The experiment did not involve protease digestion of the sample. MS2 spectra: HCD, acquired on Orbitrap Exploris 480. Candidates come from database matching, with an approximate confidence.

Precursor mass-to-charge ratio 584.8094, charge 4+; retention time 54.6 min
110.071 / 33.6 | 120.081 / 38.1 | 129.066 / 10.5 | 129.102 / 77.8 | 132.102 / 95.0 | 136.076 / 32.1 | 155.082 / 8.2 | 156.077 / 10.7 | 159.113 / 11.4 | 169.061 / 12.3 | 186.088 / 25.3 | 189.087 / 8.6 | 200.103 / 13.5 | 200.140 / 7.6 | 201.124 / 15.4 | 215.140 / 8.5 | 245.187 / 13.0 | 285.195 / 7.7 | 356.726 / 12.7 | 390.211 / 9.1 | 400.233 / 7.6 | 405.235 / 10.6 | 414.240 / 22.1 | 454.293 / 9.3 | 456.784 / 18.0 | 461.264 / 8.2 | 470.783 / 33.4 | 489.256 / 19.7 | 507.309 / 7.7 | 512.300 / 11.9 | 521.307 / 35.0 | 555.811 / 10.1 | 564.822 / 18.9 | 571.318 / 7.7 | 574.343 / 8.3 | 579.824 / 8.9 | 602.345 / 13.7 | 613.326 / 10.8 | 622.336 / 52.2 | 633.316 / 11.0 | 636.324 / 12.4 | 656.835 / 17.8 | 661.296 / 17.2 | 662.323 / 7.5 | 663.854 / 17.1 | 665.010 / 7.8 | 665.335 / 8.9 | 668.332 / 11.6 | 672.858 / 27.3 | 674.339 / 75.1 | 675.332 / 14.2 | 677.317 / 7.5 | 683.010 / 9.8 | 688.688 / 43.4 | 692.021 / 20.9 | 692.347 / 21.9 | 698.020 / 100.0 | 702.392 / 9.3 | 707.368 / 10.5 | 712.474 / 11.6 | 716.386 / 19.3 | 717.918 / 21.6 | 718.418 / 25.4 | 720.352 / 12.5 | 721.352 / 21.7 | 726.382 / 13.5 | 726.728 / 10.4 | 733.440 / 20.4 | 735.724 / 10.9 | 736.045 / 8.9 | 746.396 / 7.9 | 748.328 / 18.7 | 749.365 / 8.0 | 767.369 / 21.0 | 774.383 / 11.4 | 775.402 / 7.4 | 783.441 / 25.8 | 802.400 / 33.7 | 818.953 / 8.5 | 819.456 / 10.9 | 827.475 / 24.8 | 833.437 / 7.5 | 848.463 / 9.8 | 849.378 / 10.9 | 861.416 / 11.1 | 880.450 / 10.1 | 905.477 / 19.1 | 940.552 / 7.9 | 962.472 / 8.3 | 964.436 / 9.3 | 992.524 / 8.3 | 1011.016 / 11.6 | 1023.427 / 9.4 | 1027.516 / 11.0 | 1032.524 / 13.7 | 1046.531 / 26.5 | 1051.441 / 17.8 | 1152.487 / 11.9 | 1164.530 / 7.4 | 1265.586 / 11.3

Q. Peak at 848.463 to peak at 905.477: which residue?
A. Observed difference: 57.014. Matching residue: glycine (G). Residue mass: 57.021.

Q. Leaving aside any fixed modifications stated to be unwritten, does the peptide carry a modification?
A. No reportable modification.

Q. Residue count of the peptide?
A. Its length is 21 residues.

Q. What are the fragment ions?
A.
- imm F, 120.08
- y1, 132.10
- int(NA), 186.09
- int(TS), 189.09
- int(AK), 200.14
- int(IT), 215.14
- y2, 245.19
- b6^2, 356.73
- b3, 400.23
- b7-18^2, 405.24
- b7^2, 414.24
- b8^2, 470.78
- int(FRNA), 489.26
- b9-18^2, 512.30
- b9^2, 521.31
- b10-18^2, 555.81
- b10^2, 564.82
- b11-18^2, 613.33
- b11^2, 622.34
- b17^3, 636.32
- b12-18^2, 663.85
- b12^2, 672.86
- b18^3, 674.34
- b19^3, 698.02
- b13-18^2, 707.37
- b13^2, 716.39
- y6, 733.44
- b20^3, 735.72
- b15^2, 802.40
- b7, 827.48
- y7, 848.46
- y8, 905.48
- b8, 940.55
- y9, 992.52
- b18^2, 1011.02
- b19^2, 1046.53

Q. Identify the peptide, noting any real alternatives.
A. KRDLAKDITSDTSGDFRNALL - 99%

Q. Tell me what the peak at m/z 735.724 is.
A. The ion b20^3 accounts for m/z 735.724: the first 20 residues (KRDLAKDITSDTSGDFRNAL), charge 3+.

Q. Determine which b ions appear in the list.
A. b3, b6, b7, b8, b9, b10, b11, b12, b13, b15, b17, b18, b19 and b20.